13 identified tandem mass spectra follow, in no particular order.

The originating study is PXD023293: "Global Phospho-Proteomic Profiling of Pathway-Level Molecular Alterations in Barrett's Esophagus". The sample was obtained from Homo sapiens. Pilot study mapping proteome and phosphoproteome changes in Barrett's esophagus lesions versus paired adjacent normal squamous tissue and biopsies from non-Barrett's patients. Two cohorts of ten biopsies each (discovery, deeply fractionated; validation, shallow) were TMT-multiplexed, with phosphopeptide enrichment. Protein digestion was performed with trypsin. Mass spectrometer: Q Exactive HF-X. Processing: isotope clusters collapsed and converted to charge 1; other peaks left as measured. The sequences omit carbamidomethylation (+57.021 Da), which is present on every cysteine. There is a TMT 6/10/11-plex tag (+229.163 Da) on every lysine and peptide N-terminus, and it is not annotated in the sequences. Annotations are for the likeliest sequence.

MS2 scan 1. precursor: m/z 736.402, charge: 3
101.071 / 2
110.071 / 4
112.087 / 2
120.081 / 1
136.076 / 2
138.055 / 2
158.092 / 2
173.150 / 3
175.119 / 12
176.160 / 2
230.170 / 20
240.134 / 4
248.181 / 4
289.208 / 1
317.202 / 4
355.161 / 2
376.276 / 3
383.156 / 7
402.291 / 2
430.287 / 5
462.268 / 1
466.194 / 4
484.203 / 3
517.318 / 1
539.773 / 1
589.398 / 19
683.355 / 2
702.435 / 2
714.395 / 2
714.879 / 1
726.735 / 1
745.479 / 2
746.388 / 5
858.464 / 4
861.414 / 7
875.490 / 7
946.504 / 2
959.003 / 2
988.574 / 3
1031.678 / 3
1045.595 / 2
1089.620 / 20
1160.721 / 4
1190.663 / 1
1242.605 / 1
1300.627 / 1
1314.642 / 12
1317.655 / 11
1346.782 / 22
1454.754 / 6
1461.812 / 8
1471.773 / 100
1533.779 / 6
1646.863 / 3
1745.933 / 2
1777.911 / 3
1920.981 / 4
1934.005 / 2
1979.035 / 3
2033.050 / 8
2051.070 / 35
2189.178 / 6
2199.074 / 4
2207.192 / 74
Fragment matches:
m/z 175.119: y_1 +R
m/z 462.268: y_4 +TSV
m/z 1031.678: y_7 +KIV
m/z 1160.721: y_8 +E
m/z 1346.782: y_10 +GE
m/z 1461.812: y_11 +D
m/z 1777.911: y_14 +SND
m/z 317.202: b_1 +S
m/z 430.287: b_2 +I
m/z 517.318: b_3 +S
m/z 746.388: b_5 +ND
m/z 861.414: b_6 +D
m/z 1533.779: b_10
m/z 1646.863: b_11 +I
m/z 1745.933: b_12 +V
m/z 1934.005: b_14 +TS
m/z 158.092: y_1-NH3
m/z 959.003: b_14-NH3++
m/z 289.208: a_1
m/z 402.291: a_2
m/z 2207.192: parent
m/z 112.087: immonium R-NH3
m/z 230.170: intact tag
Matches:
* SISNDDGEEKIVTSVR | 99%
Formula: C87[13C]8H161N23[15N]2O34
Calculated mass: 2206.1847 Da
Observed mass: 2206.184 Da

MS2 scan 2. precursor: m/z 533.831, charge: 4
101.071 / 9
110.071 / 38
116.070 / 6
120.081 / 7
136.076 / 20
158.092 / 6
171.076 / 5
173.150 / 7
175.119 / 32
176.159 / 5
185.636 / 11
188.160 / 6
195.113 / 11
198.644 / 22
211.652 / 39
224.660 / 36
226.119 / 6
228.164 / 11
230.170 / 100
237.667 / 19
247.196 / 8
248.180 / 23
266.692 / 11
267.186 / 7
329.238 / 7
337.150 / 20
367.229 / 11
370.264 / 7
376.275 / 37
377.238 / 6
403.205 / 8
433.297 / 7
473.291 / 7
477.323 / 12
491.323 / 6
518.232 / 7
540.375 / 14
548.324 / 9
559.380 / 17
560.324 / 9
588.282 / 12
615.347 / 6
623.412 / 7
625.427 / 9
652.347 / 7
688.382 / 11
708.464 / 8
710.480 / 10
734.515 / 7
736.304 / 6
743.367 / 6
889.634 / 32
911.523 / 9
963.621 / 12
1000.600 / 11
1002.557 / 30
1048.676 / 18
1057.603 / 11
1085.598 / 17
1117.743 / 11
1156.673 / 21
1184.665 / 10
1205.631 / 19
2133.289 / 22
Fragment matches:
m/z 376.275: y_1 +K
m/z 266.692: y_2++ +R
m/z 889.634: y_3 +K
m/z 1117.743: y_5 +ID
m/z 559.380: y_5++
m/z 329.238: b_1 +V
m/z 473.291: b_3 +SG
m/z 560.324: b_4 +S
m/z 688.382: b_5 +Q
m/z 101.071: immonium Q
m/z 230.170: intact tag
Matches:
* VSGSQIVDIDKRK | 90%
Formula: C85[13C]12H169N22[15N]3O27
Calculated mass: 2131.2933 Da
Observed mass: 2131.295 Da

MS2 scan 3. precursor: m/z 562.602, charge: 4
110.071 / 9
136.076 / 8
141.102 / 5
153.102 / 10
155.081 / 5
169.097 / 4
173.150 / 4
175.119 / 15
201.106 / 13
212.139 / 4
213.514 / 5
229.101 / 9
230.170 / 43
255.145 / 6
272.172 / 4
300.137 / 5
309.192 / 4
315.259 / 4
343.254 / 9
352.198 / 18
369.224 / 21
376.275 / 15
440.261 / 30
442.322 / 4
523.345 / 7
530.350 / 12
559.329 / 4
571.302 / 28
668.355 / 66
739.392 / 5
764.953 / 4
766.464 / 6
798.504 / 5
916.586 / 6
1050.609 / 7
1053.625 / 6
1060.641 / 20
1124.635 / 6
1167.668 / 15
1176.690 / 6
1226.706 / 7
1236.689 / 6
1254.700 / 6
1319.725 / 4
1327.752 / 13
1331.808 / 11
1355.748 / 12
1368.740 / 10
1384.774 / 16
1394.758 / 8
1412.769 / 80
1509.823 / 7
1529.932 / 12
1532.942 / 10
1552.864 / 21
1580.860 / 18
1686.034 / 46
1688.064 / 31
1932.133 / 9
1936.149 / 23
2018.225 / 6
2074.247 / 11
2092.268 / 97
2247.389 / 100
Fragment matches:
m/z 376.275: y_1 +K
m/z 1331.808: y_7
m/z 559.329: b_3 +TVE
m/z 916.586: b_4 +K
m/z 2247.389: parent
m/z 230.170: intact tag
Matches:
* TVEKPPKFQEK | 90%
Formula: C93[13C]16H179N19[15N]4O26
Calculated mass: 2246.3810 Da
Observed mass: 2246.379 Da

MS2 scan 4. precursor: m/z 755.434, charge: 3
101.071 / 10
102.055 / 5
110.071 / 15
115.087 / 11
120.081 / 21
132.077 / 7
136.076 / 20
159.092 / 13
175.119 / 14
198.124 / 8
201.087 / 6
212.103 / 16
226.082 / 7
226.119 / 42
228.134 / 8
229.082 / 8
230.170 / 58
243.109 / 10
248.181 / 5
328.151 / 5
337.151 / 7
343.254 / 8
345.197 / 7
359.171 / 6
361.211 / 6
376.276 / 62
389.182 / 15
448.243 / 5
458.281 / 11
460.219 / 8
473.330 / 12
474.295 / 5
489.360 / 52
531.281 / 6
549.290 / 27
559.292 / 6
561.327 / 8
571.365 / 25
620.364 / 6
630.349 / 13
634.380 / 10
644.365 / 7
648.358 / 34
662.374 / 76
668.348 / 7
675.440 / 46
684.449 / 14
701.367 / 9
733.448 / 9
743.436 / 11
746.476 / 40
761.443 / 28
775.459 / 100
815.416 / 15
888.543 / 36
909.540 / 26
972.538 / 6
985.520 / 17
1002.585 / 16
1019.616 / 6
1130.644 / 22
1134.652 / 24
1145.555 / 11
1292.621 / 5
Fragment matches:
m/z 376.276: y_1 +K
m/z 489.360: y_2 +L
m/z 675.440: y_3 +W
m/z 746.476: y_4 +A
m/z 909.540: y_5 +Y
m/z 1134.652: y_7 +PQ
m/z 361.211: b_1 +M
m/z 448.243: b_2 +S
m/z 549.290: b_3 +T
m/z 662.374: b_4 +L
m/z 775.459: b_5 +L
m/z 888.543: b_6 +I
m/z 1002.585: b_7 +N
m/z 1130.644: b_8 +Q
m/z 531.281: b_3-H2O
m/z 644.365: b_4-H2O
m/z 634.380: a_4
m/z 198.124: QP-CO internal
m/z 226.119: QP internal
m/z 228.134: IN internal
m/z 243.109: NQ internal
m/z 389.182: PQY internal
m/z 460.219: PQYA internal
m/z 101.071: immonium Q
m/z 136.076: immonium Y
m/z 159.092: immonium W
m/z 230.170: intact tag
Matches:
* MSTLLINQPQYAWLK | 99%
Formula: C100[13C]8H172N22[15N]2O26S
Calculated mass: 2263.2804 Da
Observed mass: 2263.280 Da

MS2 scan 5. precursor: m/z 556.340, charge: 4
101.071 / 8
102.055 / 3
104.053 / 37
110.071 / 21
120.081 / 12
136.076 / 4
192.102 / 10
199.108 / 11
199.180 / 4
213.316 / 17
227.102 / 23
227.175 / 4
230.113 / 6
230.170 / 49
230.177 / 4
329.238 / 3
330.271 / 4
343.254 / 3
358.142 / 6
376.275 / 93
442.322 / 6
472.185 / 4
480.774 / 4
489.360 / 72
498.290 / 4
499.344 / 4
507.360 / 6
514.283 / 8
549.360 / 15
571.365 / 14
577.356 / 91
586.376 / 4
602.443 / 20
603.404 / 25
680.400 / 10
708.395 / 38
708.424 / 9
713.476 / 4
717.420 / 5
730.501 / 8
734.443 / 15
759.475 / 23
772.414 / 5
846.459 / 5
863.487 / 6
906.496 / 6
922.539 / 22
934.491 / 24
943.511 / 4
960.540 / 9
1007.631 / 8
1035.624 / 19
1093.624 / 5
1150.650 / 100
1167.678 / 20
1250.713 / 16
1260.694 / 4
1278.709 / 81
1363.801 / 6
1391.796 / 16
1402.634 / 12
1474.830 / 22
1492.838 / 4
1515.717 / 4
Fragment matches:
m/z 376.275: y_1 +K
m/z 489.360: y_2 +L
m/z 602.443: y_3 +I
m/z 730.501: y_4 +Q
m/z 759.475: b_3 +GKD
m/z 922.539: b_4 +Y
m/z 1035.624: b_5 +L
m/z 1150.650: b_6 +D
m/z 1278.709: b_7 +Q
m/z 1391.796: b_8 +L
m/z 1492.838: b_9 +T
m/z 713.476: y_4-NH3
m/z 1260.694: b_7-H2O
m/z 1474.830: b_9-H2O
m/z 1007.631: a_5
m/z 1250.713: a_7
m/z 1363.801: a_8
m/z 199.180: IL-CO internal
m/z 227.175: IL internal
m/z 230.113: TQ internal
m/z 101.071: immonium Q
m/z 136.076: immonium Y
m/z 230.170: intact tag
Matches:
* GKDYLDQLTQILK | 99%
Formula: C93[13C]12H175N20[15N]3O28
Calculated mass: 2221.3291 Da
Observed mass: 2221.331 Da

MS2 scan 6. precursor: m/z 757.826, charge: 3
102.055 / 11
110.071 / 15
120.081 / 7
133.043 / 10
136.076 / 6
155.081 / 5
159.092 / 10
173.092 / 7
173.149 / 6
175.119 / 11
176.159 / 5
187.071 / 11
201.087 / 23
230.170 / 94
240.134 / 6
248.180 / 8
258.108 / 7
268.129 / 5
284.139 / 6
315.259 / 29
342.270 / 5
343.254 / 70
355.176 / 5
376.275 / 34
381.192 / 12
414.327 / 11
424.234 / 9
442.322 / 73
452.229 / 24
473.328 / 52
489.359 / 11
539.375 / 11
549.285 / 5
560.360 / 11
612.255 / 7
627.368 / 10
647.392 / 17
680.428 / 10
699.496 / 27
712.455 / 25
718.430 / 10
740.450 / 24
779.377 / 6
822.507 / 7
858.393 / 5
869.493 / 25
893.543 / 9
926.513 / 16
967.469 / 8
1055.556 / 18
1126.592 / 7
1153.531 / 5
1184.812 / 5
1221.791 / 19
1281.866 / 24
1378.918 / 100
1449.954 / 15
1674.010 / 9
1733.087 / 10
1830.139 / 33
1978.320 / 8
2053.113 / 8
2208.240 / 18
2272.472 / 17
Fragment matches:
m/z 376.275: y_1 +K
m/z 489.359: y_2 +L
m/z 699.496: y_4 +PI
m/z 1184.812: y_6 +KQ
m/z 1281.866: y_7 +P
m/z 1378.918: y_8 +P
m/z 1449.954: y_9 +A
m/z 1733.087: y_11 +PW
m/z 1830.139: y_12 +P
m/z 343.254: b_1 +I
m/z 442.322: b_2 +V
m/z 539.375: b_3 +P
m/z 822.507: b_5 +PW
m/z 893.543: b_6 +A
m/z 315.259: a_1
m/z 414.327: a_2
m/z 284.139: PW internal
m/z 355.176: PWA internal
m/z 381.192: PPW internal
m/z 452.229: PPWA internal
m/z 549.285: PPWAP internal
m/z 680.428: PPKQ internal
m/z 159.092: immonium W
m/z 230.170: intact tag
Matches:
* IVPPWAPPKQPILK | 99%
Formula: C103[13C]12H186N21[15N]3O22
Calculated mass: 2270.4487 Da
Observed mass: 2270.456 Da

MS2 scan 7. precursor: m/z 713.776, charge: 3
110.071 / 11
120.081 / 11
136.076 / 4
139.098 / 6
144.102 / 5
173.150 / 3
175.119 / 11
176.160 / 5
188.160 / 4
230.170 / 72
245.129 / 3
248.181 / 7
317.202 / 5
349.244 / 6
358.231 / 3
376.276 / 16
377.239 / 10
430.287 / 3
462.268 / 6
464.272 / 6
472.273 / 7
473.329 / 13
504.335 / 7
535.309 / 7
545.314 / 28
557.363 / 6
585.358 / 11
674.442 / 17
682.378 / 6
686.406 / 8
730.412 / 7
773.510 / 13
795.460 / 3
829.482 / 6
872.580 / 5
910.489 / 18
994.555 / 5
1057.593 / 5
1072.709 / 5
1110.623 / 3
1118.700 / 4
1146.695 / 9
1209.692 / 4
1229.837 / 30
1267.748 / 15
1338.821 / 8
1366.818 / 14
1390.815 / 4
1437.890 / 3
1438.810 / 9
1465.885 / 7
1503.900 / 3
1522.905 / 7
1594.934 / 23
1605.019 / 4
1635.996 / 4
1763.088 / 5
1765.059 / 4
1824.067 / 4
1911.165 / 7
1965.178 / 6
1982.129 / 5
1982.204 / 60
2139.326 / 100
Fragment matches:
m/z 376.276: y_1 +K
m/z 504.335: y_2 +Q
m/z 674.442: y_4 +GL
m/z 773.510: y_5 +V
m/z 872.580: y_6 +V
m/z 1229.837: y_7 +K
m/z 1605.019: y_10 +FLD
m/z 1763.088: y_12 +SA
m/z 377.239: b_1 +F
m/z 464.272: b_2 +S
m/z 535.309: b_3 +A
m/z 682.378: b_4 +F
m/z 795.460: b_5 +L
m/z 910.489: b_6 +D
m/z 1267.748: b_7 +K
m/z 1366.818: b_8 +V
m/z 1465.885: b_9 +V
m/z 1522.905: b_10 +G
m/z 1635.996: b_11 +L
m/z 349.244: a_1
m/z 1338.821: a_8
m/z 1437.890: a_9
m/z 2139.326: parent
m/z 120.081: immonium F
m/z 230.170: intact tag
Matches:
* FSAFLDKVVGLQK | 99%
Formula: C93[13C]12H170N19[15N]3O24
Calculated mass: 2138.3072 Da
Observed mass: 2138.306 Da

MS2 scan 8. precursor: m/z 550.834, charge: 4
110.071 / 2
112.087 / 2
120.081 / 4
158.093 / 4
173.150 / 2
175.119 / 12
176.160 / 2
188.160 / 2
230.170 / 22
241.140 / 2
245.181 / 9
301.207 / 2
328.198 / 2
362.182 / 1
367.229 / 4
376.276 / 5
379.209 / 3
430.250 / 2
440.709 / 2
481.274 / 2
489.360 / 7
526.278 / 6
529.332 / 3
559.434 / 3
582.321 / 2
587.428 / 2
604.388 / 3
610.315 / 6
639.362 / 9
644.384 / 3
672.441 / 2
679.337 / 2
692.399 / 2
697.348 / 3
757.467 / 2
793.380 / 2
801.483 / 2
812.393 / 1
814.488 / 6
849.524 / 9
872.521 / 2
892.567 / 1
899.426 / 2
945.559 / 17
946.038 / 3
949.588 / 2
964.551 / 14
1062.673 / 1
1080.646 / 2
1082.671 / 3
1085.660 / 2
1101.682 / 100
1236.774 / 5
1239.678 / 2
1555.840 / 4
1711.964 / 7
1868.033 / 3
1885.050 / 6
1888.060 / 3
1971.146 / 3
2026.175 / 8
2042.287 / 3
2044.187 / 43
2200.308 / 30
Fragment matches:
m/z 376.276: y_1 +K
m/z 489.360: y_2 +L
m/z 245.181: y_2++
m/z 604.388: y_3 +D
m/z 1236.774: y_6 +FQK
m/z 587.428: b_1 +K
m/z 849.524: b_3 +FD
m/z 964.551: b_4 +D
m/z 1239.678: b_6 +FQ
m/z 1711.964: b_8 +KD
m/z 559.434: a_1
m/z 2200.308: parent
m/z 120.081: immonium F
m/z 230.170: intact tag
Matches:
* KFDDFQKDLK | 99%
Formula: C91[13C]16H170N18[15N]4O26
Calculated mass: 2199.3075 Da
Observed mass: 2199.307 Da

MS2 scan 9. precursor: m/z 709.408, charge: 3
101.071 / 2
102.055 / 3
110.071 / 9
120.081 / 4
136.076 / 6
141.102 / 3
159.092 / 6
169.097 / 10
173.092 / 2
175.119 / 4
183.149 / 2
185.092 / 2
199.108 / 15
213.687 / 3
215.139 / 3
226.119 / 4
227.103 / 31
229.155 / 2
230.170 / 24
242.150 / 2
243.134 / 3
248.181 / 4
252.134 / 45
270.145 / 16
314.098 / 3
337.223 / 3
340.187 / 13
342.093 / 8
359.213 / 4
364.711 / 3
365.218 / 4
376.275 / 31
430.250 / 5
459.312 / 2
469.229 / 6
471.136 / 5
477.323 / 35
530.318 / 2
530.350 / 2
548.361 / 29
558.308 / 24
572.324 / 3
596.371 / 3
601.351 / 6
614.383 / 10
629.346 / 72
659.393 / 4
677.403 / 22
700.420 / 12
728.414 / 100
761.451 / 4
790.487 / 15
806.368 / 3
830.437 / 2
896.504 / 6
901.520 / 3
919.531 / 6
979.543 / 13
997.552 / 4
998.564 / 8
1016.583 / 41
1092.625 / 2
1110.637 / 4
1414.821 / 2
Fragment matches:
m/z 376.275: y_1 +K
m/z 477.323: y_2 +T
m/z 548.361: y_3 +A
m/z 677.403: y_4 +E
m/z 790.487: y_5 +L
m/z 919.531: y_6 +E
m/z 1016.583: y_7 +P
m/z 359.213: b_1 +E
m/z 430.250: b_2 +A
m/z 558.308: b_3 +Q
m/z 629.346: b_4 +A
m/z 728.414: b_5 +V
m/z 896.504: b_7 +PA
m/z 997.552: b_8 +T
m/z 1110.637: b_9 +L
m/z 459.312: y_2-H2O
m/z 530.350: y_3-H2O
m/z 659.393: y_4-H2O
m/z 901.520: y_6-H2O
m/z 998.564: y_7-H2O
m/z 979.543: b_8-H2O
m/z 1092.625: b_9-H2O
m/z 530.318: a_3
m/z 601.351: a_4
m/z 700.420: a_5
m/z 141.102: PA-CO internal
m/z 169.097: PA internal
m/z 173.092: AT internal
m/z 199.108: PE-CO internal
m/z 215.139: TL internal
m/z 227.103: PE internal
m/z 243.134: EL internal
m/z 252.134: PAT-H2O internal
m/z 270.145: PAT internal
m/z 340.187: LPE internal
m/z 469.229: PELE internal
m/z 101.071: immonium Q
m/z 102.055: immonium E
m/z 230.170: intact tag
Matches:
* EAQAVPATLPELEATK | 99%
Formula: C89[13C]8H162N20[15N]2O30
Calculated mass: 2125.2036 Da
Observed mass: 2125.202 Da

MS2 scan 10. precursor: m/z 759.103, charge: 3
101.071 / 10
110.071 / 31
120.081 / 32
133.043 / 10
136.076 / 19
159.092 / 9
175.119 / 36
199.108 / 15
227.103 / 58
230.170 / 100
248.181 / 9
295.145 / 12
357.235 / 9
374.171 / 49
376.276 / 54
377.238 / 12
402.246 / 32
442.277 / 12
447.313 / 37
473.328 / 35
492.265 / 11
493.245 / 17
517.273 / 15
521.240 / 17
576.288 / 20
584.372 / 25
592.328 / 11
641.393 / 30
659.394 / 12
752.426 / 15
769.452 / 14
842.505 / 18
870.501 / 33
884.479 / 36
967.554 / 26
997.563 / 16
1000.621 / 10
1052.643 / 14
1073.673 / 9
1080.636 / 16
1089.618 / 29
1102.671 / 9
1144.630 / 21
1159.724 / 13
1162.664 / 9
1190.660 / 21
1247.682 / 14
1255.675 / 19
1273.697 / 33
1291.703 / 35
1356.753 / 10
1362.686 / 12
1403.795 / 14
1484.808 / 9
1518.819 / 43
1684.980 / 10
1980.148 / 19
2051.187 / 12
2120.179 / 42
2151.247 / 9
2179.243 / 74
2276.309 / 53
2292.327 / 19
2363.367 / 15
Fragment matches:
m/z 175.119: y_1 +R
m/z 576.288: y_4 +NTW
m/z 377.238: b_1 +F
m/z 592.328: b_4 +SGA
m/z 1159.724: b_7 +PLK
m/z 120.081: immonium F
m/z 159.092: immonium W
m/z 230.170: intact tag
Matches:
* FSGAPLKVNVIDNTWR | 90%
Formula: C99[13C]8H169N25[15N]2O27
Calculated mass: 2274.2890 Da
Observed mass: 2274.287 Da

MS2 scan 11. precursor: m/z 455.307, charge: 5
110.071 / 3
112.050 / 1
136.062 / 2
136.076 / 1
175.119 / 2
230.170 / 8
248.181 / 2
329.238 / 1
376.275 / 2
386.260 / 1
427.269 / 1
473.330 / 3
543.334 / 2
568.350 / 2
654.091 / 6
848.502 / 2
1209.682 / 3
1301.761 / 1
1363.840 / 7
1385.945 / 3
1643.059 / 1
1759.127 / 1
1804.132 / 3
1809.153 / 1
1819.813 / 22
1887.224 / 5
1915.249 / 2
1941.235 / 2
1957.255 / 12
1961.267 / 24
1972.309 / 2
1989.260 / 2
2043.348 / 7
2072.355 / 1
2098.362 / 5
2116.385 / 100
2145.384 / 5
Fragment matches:
m/z 376.275: y_1 +K
m/z 473.330: y_2 +P
m/z 1385.945: y_6
m/z 1972.309: y_10
m/z 543.334: b_7++
m/z 230.170: intact tag
Matches:
* AASKAPTKKPK | 90%
Formula: C90[13C]20H191N20[15N]5O24
Calculated mass: 2271.5017 Da
Observed mass: 2271.499 Da

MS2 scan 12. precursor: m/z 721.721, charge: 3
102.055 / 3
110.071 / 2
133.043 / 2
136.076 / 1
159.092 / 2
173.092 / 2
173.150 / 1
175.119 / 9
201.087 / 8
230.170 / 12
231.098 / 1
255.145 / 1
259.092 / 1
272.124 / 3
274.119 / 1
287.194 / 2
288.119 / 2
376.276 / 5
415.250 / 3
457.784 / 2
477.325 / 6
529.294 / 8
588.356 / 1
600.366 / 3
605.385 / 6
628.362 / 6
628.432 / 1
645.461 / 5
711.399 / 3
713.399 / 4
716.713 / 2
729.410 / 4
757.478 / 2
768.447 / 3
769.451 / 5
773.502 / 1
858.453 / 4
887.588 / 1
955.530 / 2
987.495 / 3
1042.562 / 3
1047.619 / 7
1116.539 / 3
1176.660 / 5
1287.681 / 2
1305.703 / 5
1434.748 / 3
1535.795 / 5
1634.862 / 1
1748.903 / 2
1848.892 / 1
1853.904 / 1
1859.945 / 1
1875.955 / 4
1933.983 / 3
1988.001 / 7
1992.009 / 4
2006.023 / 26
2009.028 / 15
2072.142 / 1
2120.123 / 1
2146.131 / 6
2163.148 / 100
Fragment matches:
m/z 175.119: y_1 +R
m/z 645.461: y_3 +KI
m/z 887.588: y_5 +LE
m/z 1047.619: y_6 +C
m/z 1176.660: y_7 +E
m/z 1305.703: y_8 +E
m/z 1434.748: y_9 +E
m/z 1535.795: y_10 +T
m/z 1634.862: y_11 +V
m/z 1748.903: y_12 +N
m/z 287.194: b_1 +G
m/z 415.250: b_2 +Q
m/z 529.294: b_3 +N
m/z 628.362: b_4 +V
m/z 729.410: b_5 +T
m/z 858.453: b_6 +E
m/z 987.495: b_7 +E
m/z 1116.539: b_8 +E
m/z 1875.955: b_12
m/z 628.432: y_3-NH3
m/z 757.478: y_4-NH3
m/z 1859.945: y_13-NH3
m/z 711.399: b_5-H2O
m/z 600.366: a_4
m/z 2163.148: parent
m/z 102.055: immonium E
m/z 133.043: immonium C(cam)
m/z 230.170: intact tag
Matches:
* GQNVTEEECLEKIR | 99%
Formula: C85[13C]8H157N23[15N]2O31S
Calculated mass: 2162.1407 Da
Observed mass: 2162.141 Da

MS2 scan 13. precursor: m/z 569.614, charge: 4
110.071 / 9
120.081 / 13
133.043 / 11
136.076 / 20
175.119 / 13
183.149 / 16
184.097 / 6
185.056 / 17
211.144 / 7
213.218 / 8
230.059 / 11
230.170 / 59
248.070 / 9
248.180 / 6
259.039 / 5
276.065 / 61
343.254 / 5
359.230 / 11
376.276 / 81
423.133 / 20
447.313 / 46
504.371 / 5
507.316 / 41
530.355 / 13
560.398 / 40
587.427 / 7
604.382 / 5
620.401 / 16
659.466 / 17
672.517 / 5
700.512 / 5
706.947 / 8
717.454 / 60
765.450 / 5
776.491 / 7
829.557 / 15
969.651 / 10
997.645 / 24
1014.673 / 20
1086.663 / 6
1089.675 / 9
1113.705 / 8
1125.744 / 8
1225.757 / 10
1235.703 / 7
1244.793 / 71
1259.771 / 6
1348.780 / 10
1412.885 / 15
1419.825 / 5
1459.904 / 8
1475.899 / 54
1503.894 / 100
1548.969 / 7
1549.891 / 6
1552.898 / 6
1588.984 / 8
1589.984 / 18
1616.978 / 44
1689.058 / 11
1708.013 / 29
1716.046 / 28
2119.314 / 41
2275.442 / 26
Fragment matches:
m/z 376.276: y_1 +K
m/z 447.313: y_2 +A
m/z 560.398: y_3 +L
m/z 659.466: y_4 +V
m/z 587.427: b_1 +K
m/z 1244.793: b_5
m/z 1503.894: b_7 +VC
m/z 1616.978: b_8 +I
m/z 1716.046: b_9 +V
m/z 1475.899: a_7
m/z 1588.984: a_8
m/z 2275.442: parent
m/z 133.043: immonium C(cam)
m/z 230.170: intact tag
Matches:
* KGQKDVCIVLAK | 99%
Formula: C91[13C]16H187N21[15N]4O25S
Calculated mass: 2274.4269 Da
Observed mass: 2274.427 Da